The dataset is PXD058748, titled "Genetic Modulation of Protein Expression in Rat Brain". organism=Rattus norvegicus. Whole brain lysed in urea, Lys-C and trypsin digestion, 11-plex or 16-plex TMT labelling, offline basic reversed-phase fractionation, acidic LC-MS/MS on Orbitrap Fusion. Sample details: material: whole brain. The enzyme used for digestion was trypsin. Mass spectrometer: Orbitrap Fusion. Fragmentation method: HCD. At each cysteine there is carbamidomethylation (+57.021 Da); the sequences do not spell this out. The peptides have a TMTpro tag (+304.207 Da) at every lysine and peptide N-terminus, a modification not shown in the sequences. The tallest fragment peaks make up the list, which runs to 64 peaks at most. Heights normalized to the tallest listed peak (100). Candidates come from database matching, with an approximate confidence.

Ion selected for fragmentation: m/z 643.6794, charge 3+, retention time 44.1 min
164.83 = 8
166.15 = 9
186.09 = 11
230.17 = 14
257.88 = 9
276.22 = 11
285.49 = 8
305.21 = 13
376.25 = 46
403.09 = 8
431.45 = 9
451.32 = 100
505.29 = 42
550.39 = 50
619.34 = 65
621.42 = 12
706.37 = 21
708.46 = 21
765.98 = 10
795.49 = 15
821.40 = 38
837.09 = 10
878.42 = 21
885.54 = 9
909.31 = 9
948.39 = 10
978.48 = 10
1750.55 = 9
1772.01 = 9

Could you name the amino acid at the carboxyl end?
K, that is, lysine.

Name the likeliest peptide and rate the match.
AENSDGQQSSAVK
Reliability: 99%

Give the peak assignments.
mz,ion
186.09,internal GQ
305.21,tag ion
376.25,b(1)
451.32,y(1)
505.29,b(2)
550.39,y(2)
619.34,b(3)
621.42,y(3)
706.37,b(4)
708.46,y(4)
795.49,y(5)
821.40,b(5)
878.42,b(6)

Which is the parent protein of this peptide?
MICOS complex subunit Mic25 (Chchd6, D4A7N1), residues 100 to 112.

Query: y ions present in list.
y1, y2, y3, y4 and y5.

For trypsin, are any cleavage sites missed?
No.